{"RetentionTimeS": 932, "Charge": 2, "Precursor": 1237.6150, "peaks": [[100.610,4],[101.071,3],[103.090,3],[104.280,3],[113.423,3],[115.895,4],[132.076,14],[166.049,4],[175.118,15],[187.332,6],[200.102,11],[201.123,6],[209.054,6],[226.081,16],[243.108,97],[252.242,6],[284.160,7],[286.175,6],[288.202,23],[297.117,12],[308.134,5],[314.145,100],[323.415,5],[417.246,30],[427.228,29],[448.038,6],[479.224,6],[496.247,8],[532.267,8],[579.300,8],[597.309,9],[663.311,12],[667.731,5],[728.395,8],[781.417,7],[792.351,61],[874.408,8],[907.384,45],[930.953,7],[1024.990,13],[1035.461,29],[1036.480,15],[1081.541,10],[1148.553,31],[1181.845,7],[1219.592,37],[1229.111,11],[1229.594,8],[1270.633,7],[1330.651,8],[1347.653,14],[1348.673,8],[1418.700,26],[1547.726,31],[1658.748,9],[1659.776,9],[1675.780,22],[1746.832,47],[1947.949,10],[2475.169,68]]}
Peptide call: NQALTSLAQEAQALKDEMDELR
How sure: confident, 99%
Next best: none
Modifications: none | Elemental formula: C102H172N30O39S | Theoretical neutral mass: 2473.2119 Da | Precursor mass error: +1.4 ppm | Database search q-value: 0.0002
Ions assigned: 101.071: imm(Q), 175.118: y1, 200.102: int QA, 201.123: int SL, 226.081: b2-NH3, 243.108: b2, 286.175: int ALT, 288.202: y2, 297.117: b3-NH3, 314.145: b3, 417.246: y3, 427.228: b4, 532.267: y4, 597.309: b6-H2O, 663.311: y5, 728.395: b7, 781.417: b8-H2O, 792.351: y6, 907.384: y7, 1035.461: y8, 1148.553: y9, 1219.592: y10, 1229.111: precursor-NH3^2, 1330.651: y11-NH3, 1347.653: y11, 1418.700: y12, 1547.726: y13, 1658.748: y14-NH3, 1675.780: y14, 1746.832: y15

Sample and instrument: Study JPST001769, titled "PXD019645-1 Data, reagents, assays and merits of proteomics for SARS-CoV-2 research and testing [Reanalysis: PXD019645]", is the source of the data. The peptides result from digestion with trypsin. What were the spectra measured on? Orbitrap Fusion Lumos.